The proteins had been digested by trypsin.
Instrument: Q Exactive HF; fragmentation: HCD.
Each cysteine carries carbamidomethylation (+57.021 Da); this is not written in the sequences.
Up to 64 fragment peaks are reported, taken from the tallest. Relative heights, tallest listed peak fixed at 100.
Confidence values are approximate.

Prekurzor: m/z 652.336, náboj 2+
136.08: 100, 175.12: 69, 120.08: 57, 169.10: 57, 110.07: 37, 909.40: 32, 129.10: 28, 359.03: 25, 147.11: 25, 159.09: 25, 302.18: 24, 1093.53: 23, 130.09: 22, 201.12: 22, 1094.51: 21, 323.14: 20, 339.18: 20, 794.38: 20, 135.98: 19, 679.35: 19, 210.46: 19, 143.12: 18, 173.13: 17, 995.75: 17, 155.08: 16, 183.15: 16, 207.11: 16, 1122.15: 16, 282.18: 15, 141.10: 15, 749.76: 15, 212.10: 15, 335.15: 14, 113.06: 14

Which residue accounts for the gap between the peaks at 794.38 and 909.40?
Gap 115.02: aspartate (D), residue mass 115.03.

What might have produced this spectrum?
IPAIDDAAQFSR [0.99]

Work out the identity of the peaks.
120.08 = immonium F | 175.12 = y1 | 183.15 = a2 | 282.18 = b3 | 679.35 = y6 | 794.38 = y7 | 909.40 = y8 | 1093.53 = y10